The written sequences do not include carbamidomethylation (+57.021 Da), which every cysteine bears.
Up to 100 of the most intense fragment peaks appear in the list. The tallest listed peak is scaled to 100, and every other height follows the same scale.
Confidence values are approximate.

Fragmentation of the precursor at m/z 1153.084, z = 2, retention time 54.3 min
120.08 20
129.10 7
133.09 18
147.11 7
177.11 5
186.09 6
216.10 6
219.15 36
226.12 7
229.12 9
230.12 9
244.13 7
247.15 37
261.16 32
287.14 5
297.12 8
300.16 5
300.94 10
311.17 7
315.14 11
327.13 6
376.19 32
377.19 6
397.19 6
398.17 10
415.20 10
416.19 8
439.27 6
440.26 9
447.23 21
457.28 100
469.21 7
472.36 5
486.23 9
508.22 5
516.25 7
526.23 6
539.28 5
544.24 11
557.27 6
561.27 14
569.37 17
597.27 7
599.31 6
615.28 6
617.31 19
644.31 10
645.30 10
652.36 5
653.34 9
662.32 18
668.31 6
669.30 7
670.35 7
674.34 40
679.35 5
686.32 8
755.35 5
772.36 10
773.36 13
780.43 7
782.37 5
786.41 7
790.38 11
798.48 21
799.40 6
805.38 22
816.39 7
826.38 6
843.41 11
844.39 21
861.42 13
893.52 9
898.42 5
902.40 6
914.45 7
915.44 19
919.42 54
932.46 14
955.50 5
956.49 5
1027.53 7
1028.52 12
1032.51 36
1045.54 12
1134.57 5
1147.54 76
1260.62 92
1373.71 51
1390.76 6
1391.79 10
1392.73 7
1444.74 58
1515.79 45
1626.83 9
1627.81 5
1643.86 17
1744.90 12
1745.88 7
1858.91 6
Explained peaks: 147.11 = y1+ +K; 261.16 = y2+ +N; 457.28 = y4+ +PV; 617.31 = y5+ +C; 674.34 = y6+ +G; 805.38 = y7+ +M; 919.42 = y8+ +N; 1032.51 = y9+ +I; 1147.54 = y10+ +D; 1260.62 = y11+ +I; 1373.71 = y12+ +I; 1444.74 = y13+ +A; 1515.79 = y14+ +A; 1643.86 = y15+ +Q; 1744.90 = y16+ +T; 247.15 = b2+ +FV; 376.19 = b3+ +E; 447.23 = b4+ +A; 561.27 = b5+ +N; 662.32 = b6+ +T; 790.38 = b7+ +Q; 861.42 = b8+ +A; 932.46 = b9+ +A; 129.10 = y1-H2O+; 244.13 = y2-NH3+; 439.27 = y4-H2O+; 440.26 = y4-NH3+; 902.40 = y8-NH3+; 1626.83 = y15-NH3+; 956.49 = y18-H2O++; 544.24 = b5-NH3+; 644.31 = b6-H2O+; 645.30 = b6-NH3+; 773.36 = b7-NH3+; 843.41 = b8-H2O+; 844.39 = b8-NH3+; 914.45 = b9-H2O+; 915.44 = b9-NH3+; 1027.53 = b10-H2O+; 1028.52 = b10-NH3+; 219.15 = a2+; 186.09 = AN internal; 216.10 = NT internal; 229.12 = VE internal; 230.12 = TQ internal; 297.12 = EAN-H2O internal; 300.16 = VEA internal; 311.17 = PVN internal; 315.14 = EAN internal; 415.20 = ANTQ internal; 120.08 = imm. F
Candidate peptides:
1. FVEANTQAAIIDINMGCPVNK | secure
PTMs: only the fixed ones
Bond coverage: 18 of 20
Precursor neutral mass: 2304.153 Da

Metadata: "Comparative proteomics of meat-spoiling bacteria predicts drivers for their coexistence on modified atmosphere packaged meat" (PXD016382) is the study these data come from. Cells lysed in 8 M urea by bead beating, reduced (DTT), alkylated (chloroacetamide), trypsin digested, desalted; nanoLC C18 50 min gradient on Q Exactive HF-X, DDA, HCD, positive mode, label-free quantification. Experimental condition: material: bacterial cells; medium: meat simulation medium; time: exponential growth phase. Digestion of the proteins employed trypsin. Instrument: Q Exactive HF-X; fragmentation: HCD.